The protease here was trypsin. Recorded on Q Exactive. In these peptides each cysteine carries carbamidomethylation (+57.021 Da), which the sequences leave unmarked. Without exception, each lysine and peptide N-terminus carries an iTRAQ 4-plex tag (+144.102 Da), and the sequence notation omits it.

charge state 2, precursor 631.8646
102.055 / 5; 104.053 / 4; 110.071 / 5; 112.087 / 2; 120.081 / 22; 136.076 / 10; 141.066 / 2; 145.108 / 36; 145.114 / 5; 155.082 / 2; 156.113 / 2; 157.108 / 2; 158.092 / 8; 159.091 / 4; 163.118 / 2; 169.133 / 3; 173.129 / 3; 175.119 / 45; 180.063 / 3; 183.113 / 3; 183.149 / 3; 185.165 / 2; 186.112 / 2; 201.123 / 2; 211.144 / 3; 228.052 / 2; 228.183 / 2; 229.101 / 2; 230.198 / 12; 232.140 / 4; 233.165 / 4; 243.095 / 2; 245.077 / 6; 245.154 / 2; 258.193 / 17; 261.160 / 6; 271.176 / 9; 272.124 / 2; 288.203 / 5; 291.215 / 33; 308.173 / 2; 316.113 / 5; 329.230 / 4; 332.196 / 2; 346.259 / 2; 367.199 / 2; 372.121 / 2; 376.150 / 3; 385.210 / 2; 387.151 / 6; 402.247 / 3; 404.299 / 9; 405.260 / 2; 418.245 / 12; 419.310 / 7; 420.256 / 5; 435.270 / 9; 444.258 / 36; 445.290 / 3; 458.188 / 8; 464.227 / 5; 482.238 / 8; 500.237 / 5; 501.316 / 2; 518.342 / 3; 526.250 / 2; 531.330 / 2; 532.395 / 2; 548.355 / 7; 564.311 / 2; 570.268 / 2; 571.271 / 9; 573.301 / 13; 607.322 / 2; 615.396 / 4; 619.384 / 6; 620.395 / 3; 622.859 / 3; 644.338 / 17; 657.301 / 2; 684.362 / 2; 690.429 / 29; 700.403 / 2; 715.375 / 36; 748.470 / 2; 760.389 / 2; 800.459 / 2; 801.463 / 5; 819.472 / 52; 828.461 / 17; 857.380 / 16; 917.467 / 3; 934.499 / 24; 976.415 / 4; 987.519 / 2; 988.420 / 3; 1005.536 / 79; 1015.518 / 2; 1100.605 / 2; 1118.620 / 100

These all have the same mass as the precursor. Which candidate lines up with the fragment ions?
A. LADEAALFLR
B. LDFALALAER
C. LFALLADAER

A fits best. b and y ions with a match: 15 for A, 3 for B and 4 for C.

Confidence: 0.99
Ion assignments: Imm-E = 102.06, Imm-R-NH3 = 112.09, Imm-F = 120.08, cleaved tag = 145.11, y(1)-H2O = 157.11, y(1)-NH3 = 158.09, y(1) = 175.12, a(1) = 230.20, LF-CO internal = 233.17, DE internal = 245.08, b(1) = 258.19, LF internal = 261.16, y(2)-NH3 = 271.18, EAA internal = 272.12, y(2) = 288.20, ADE internal = 316.11, b(2) = 329.23, ALF internal = 332.20, EAAL internal = 385.21, ADEA internal = 387.15, y(3)-NH3 = 418.25, y(3) = 435.27, b(3) = 444.26, y(4)-NH3 = 531.33, y(4) = 548.36, b(4) = 573.30, parent-H2O(2+) = 622.86, b(5) = 644.34, y(6) = 690.43, b(6) = 715.38, a(7) = 800.46, y(7)-H2O = 801.46, y(7) = 819.47, b(7) = 828.46, y(8)-NH3 = 917.47, y(8) = 934.50, y(9)-H2O = 987.52, y(9) = 1005.54